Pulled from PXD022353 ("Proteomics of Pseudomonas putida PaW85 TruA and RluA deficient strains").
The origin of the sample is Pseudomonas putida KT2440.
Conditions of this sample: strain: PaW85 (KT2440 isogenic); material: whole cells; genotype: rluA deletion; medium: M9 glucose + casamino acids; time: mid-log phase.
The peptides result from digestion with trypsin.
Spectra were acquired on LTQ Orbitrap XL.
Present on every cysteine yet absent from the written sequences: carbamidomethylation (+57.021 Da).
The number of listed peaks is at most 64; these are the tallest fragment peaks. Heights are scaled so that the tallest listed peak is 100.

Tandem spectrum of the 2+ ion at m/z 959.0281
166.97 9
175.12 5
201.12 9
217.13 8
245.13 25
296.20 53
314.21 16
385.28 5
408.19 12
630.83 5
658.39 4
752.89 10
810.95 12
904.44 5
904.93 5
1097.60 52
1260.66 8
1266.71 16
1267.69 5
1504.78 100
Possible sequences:
1) LSIVPFYPVQDQILER (prob. 90%)
PTMs: none
Molecular formula: C90H141N21O25
Theoretical neutral mass: 1916.0407 Da
Precursor error: +0.5 ppm
Backbone bonds with an ion: 7 of 15
From protein: Protein ClpV1 (clpV, Q88IA4)
Location: 774-789
Precursor neutral mass: 1916.042 Da
Residues the ladder does not order: L1-S2, P5-F6, P8-D11, Q12-E15
Fragment matches:
166.97 9 <?>
175.12 5 <y1>
201.12 9 <b2>
217.13 8 <int(PF-28)>
245.13 25 <int(PF)>
296.20 53 <b3-18>
314.21 16 <b3>
385.28 5 <?>
408.19 12 <int(PFY)>
630.83 5 <y10(2+)>
658.39 4 <y5>
752.89 10 <y12(2+)>
810.95 12 <?>
904.44 5 <?>
904.93 5 <?>
1097.60 52 <y9>
1260.66 8 <y10>
1266.71 16 <?>
1267.69 5 <?>
1504.78 100 <y12>